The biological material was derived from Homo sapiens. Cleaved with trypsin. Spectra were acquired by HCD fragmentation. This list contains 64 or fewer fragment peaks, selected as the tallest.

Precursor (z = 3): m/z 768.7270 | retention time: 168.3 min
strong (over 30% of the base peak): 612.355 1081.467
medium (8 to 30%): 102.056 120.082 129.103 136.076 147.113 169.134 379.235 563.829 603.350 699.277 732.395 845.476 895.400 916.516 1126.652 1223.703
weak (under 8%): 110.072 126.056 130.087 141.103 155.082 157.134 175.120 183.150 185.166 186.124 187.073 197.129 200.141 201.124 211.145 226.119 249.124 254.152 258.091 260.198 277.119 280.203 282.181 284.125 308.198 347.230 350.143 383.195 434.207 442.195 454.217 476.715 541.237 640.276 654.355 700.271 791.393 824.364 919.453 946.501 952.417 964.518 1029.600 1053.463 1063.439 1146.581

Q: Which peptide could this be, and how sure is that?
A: APGESPC(cam)PVGEPPLALENAASLK
How sure: firm
Competing matches: nothing close

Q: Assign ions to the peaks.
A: 612.355 is y12^2+, 1081.467 is b11, 1126.652 is y11, 699.277 is b7, 916.516 is y9, 129.103 is y1-H2O, 1223.703 is y12, 169.134 is internal PV-CO, 147.113 is y1, 563.829 is y11^2+, 845.476 is y8, 895.400 is b9, 102.056 is Imm-E, 732.395 is y7, 603.350 is y6, 379.235 is internal PPLA, 308.198 is internal PPL, 383.195 is internal PVGE, 187.073 is internal GE, 130.087 is y1-NH3, 952.417 is b10, 183.150 is internal PL-CO, 347.230 is y3, 284.125 is internal PGE, 1029.600 is y10, 211.145 is internal PL, 197.129 is internal PV, 640.276 is internal PC(cam)PVGE, 258.091 is internal PC(cam), 201.124 is y4-NH3^2+, 226.119 is b3, 454.217 is internal PC(cam)PV, 442.195 is b5, 260.198 is y2, 254.152 is internal PVG, 282.181 is internal PLA, 141.103 is a2, 155.082 is internal PG